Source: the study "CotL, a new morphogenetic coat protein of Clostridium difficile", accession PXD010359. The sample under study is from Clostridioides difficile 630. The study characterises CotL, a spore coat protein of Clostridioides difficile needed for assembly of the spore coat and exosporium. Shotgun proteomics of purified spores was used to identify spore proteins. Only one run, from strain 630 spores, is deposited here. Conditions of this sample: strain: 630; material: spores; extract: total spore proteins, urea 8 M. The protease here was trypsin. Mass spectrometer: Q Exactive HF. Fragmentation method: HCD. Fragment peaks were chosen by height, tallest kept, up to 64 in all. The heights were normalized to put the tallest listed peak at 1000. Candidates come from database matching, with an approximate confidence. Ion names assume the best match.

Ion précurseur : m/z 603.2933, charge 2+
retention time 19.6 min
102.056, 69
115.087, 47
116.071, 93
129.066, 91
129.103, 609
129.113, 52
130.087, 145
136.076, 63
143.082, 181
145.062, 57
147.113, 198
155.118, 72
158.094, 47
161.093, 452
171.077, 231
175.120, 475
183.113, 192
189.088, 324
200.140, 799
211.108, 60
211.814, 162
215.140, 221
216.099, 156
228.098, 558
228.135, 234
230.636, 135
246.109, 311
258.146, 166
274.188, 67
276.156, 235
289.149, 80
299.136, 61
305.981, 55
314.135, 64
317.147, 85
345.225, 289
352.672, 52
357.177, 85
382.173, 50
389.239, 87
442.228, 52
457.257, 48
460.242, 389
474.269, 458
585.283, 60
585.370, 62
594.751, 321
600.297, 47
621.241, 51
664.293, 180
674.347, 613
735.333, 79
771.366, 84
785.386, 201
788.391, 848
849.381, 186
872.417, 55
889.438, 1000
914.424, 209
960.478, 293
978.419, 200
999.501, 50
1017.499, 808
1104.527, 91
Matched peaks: 175.120 is y_1, 274.188 is y_2, 345.225 is y_3, 474.269 is y_4, 674.347 is y_6, 788.391 is y_7, 889.438 is y_8, 960.478 is y_9, 1017.499 is y_10, 1104.527 is y_11, 189.088 is b_2, 246.109 is b_3, 317.147 is b_4, 158.094 is y_1-NH3, 771.366 is y_7-NH3, 872.417 is y_8-NH3, 171.077 is b_2-H2O, 228.098 is b_3-H2O, 299.136 is b_4-H2O, 161.093 is a_2, 289.149 is a_4, 129.066 is internal GA, 145.062 is internal SG, 216.099 is internal TN, 102.056 is Imm-E, 129.113 is Imm-R
Peptide: TSGATNAEEAVR, probability 99%
Modified residues: none; Molecular formula: C47H80N16O21; Monoisotopic mass: 1204.5684 Da; Bonds covered: 10 of 11; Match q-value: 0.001; Source protein: Thiazole synthase (thiG, Q186R1); Residues the ladder does not order: A7-E8